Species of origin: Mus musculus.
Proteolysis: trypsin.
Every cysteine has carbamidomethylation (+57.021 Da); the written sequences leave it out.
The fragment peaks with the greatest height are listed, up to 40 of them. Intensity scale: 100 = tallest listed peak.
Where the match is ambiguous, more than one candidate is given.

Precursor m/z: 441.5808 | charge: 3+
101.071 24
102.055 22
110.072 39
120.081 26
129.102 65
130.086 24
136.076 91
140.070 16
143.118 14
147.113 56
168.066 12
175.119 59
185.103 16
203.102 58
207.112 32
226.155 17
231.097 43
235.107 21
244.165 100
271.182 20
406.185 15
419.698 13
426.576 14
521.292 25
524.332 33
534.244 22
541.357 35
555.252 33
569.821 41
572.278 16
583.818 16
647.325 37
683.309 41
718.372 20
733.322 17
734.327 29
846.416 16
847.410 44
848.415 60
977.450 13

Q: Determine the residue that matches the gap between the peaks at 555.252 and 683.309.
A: The match is glutamine (Q): gap 128.057, residue mass 128.059.

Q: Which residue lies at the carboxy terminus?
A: R = arginine.

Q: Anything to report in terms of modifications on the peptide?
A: Yes, the peptide bears formylation on the N-terminus.

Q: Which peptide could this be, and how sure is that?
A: [Formyl]-RPSGEQVPIRR - good

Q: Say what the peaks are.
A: 175.119 = y1, 541.357 = y4, 271.182 = y4²⁺, 521.292 = y9²⁺, 569.821 = y10²⁺, 185.103 = b1, 555.252 = b5, 683.309 = b6, 524.332 = y4-NH3, 101.071 = immonium Q, 102.055 = immonium E

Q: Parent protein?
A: Glutamyl aminopeptidase (Enpep, P16406), residues 141 to 151.